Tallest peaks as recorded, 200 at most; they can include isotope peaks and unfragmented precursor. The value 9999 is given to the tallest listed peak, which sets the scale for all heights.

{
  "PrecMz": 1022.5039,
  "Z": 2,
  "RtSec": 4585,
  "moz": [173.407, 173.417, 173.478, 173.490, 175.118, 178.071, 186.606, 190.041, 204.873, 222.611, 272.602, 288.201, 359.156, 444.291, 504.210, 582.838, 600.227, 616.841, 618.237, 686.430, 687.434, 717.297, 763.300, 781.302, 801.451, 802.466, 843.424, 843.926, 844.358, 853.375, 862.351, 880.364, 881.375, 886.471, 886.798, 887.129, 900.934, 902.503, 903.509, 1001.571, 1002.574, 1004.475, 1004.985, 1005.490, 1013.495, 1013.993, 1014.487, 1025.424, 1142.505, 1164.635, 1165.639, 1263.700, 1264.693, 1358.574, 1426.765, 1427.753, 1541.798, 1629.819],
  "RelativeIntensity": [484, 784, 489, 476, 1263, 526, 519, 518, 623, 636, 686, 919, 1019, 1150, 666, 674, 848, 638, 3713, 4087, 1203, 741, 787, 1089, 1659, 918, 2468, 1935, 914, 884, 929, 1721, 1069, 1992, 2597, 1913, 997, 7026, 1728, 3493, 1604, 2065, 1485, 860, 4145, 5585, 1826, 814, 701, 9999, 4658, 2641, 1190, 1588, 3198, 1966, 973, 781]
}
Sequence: [+27.9949]-SKDGSDYVYVTDNKGVIR (strong); alternatively S[+27.9949]KDGSDYVYVTDNKGVIR (very weak)
The fragments leave the site open.
Calculated monoisotopic mass: 2042.9909 Da; Mass error: +1.1 ppm; Cleavages seen: 13 of 17; Source protein: Glucan-binding YG repeat protein (ABID13_002364, A0ABV2FXG7); Precursor neutral mass: 2042.993 Da; Residues the ladder does not order: S1-K2, G4-S5, N13-K14, G15-V16
Peak labels for the leading candidate:
m/z 175.118: y1
m/z 288.201: y2
m/z 359.156: b3
m/z 444.291: y4
m/z 600.227: b6-18
m/z 618.237: b6
m/z 686.430: y6
m/z 687.434: y6 iso1
m/z 781.302: b7
m/z 801.451: y7
m/z 843.424: y15^2+
m/z 843.926: y15^2+ iso1
m/z 862.351: b8-18
m/z 880.364: b8
m/z 881.375: b8 iso1
m/z 900.934: y16^2+
m/z 902.503: y8
m/z 903.509: y8 iso1
m/z 1001.571: y9
m/z 1002.574: y9 iso1
m/z 1013.495: prec-18^2+
m/z 1013.993: prec-18^2+ iso1
m/z 1014.487: prec-18^2+ iso2
m/z 1025.424: b9-18
m/z 1142.505: b10
m/z 1164.635: y10
m/z 1165.639: y10 iso1
m/z 1263.700: y11
m/z 1264.693: y11 iso1
m/z 1358.574: b12
m/z 1426.765: y12
m/z 1541.798: y13

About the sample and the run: Conditions of this sample: material: cell lysate; treatment: vehicle (DMSO); time: 4 h. Digestion enzyme: trypsin. Measurements were performed with Orbitrap Fusion as the instrument.